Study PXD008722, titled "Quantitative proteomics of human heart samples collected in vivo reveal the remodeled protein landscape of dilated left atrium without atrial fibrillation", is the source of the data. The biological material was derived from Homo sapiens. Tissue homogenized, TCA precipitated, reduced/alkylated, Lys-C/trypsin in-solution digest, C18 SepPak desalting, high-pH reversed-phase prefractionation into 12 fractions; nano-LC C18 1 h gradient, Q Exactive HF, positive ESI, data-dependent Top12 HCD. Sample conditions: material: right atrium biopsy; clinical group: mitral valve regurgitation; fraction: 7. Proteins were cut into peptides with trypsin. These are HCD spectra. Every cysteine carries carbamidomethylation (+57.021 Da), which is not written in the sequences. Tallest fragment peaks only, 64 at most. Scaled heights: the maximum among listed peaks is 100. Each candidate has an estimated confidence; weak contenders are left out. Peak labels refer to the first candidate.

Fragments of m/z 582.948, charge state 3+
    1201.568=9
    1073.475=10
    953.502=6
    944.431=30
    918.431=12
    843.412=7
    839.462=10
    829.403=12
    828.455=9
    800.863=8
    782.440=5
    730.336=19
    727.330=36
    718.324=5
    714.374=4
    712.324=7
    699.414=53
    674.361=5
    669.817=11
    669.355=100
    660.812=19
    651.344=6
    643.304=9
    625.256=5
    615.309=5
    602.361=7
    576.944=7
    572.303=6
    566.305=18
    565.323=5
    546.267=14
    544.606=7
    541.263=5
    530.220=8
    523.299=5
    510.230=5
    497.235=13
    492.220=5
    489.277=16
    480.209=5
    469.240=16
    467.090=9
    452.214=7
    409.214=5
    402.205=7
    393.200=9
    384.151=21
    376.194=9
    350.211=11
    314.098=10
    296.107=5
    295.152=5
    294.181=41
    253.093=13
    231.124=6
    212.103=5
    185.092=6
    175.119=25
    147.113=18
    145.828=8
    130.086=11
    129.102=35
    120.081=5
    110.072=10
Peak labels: y1 +K = 147.113, y2 +F = 294.181, y4 +HD = 546.267, y5 +K = 674.361, y6++ +E = 402.205, y7 +D = 918.431, y13+++ = 544.606, b4 = 530.220, b5 +I = 643.304, b6 +S = 730.336, b7 +V = 829.403, b8 +D = 944.431, b9 +E = 1073.475, b10 +K = 1201.568, b11++ +H = 669.817, b12++ +D = 727.330, b13++ +F = 800.863, y1-H2O = 129.102, y1-NH3 = 130.086, y6-H2O++ = 393.200, b3-NH3 = 384.151, b6-H2O = 712.324, b11-H2O++ = 660.812, b12-H2O++ = 718.324, a5 = 615.309, prec-H2O+++ = 576.944, HD internal = 253.093, DEKH internal = 510.230, H immonium = 110.072, F immonium = 120.081
Proposed peptide: DEREISVDEKHDFK, 99%
Theoretical neutral mass: 1745.8220 Da
Explained intensity: 49%
Cleavages seen: 11 of 13
Species: Homo sapiens
Measured neutral mass: 1745.822 Da
Residues whose order the peaks leave open: E2-E4
Looks chimeric with: DPNGLPPEAQK/2 at m/z 583.30, with b5 = 497.235, y5 = 572.303, y6 = 669.355, y7 = 782.440, y8 = 839.462, y9 = 953.502